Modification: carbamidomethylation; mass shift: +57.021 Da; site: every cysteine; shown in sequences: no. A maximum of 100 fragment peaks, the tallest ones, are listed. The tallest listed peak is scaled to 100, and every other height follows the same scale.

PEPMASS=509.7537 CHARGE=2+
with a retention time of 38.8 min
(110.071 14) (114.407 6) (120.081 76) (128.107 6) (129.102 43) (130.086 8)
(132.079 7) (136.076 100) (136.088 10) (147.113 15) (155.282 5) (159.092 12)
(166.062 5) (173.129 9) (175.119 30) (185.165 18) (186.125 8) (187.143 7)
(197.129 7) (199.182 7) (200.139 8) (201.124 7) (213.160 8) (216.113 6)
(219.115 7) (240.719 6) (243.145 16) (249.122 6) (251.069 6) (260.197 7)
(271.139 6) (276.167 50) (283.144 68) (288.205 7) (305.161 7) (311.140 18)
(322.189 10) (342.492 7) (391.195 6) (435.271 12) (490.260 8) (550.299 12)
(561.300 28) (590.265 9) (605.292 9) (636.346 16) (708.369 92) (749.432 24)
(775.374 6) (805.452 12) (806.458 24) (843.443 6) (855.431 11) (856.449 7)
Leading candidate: YFFAVDTR
Reliability: confident, 99%
Also possible: none found
Monoisotopic mass: 1017.4920 Da; Intensity explained: 53%; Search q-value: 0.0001; Order taken from the database: none
Annotated peaks:
120.081 F immonium
136.076 Y immonium
175.119 y1
219.115 internal FA
276.167 y2
283.144 a2
311.140 b2
391.195 y3
490.260 y4
561.300 y5
708.369 y6
855.431 y7

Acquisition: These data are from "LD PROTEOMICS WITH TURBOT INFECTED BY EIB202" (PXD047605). Taxonomy: Scophthalmus maximus. Recorded for this sample: material: liver lipid droplets; time: 48 hours post-injection; treatment: PBS injection (control). Digestion: trypsin. Precursors were fragmented using HCD; instrument: Q Exactive HF.